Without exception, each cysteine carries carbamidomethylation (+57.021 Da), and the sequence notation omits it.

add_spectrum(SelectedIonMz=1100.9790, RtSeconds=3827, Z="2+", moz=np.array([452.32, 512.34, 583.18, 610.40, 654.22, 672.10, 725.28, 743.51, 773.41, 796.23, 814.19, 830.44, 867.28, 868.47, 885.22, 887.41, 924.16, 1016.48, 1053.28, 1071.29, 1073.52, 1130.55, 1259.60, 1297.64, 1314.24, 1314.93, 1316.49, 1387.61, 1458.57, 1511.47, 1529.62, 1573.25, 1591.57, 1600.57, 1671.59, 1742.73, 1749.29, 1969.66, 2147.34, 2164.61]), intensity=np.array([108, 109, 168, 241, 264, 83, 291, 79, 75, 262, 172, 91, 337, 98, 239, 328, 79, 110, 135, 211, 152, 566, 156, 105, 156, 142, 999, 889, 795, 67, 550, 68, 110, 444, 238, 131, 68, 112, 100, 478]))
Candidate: EGGSGAAAAAAAGEGGEGGYGTGYGR
Match probability: 0.99
Mass error: +0.8 ppm
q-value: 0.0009
Neutral mass: 2199.943 Da
Ion assignments:
* 1316.49 = y14
* 1387.61 = y15
* 1458.57 = y16
* 1130.55 = y12
* 1529.62 = y17
* 1600.57 = y18
* 867.28 = b12-H2O
* 887.41 = y9
* 725.28 = b10-H2O
* 654.22 = b9-H2O
* 796.23 = b11-H2O
* 610.40 = y6
* 885.22 = b12
* 1671.59 = y19
* 1071.29 = b14
* 814.19 = b11
* 583.18 = b8-H2O
* 1314.24 = b17
* 1259.60 = y13
* 1073.52 = y11
* 1053.28 = b14-H2O
* 1742.73 = y20
* 1969.66 = b24
* 1591.57 = b20
* 1016.48 = y10
* 512.34 = b7-H2O
* 452.32 = y4
* 868.47 = b12-H2O M+1
* 830.44 = y8
* 672.10 = b9
* 743.51 = b10
* 924.16 = b13-H2O
* 773.41 = y7
* 1511.47 = y17-H2O

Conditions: Organism of origin: Nephila pilipes. The sample: material: dragline silk. Digestion protease: trypsin. The mass spectrometer used for acquisition was LTQ Orbitrap. The fragment scans are low resolution (about ±0.5 m/z).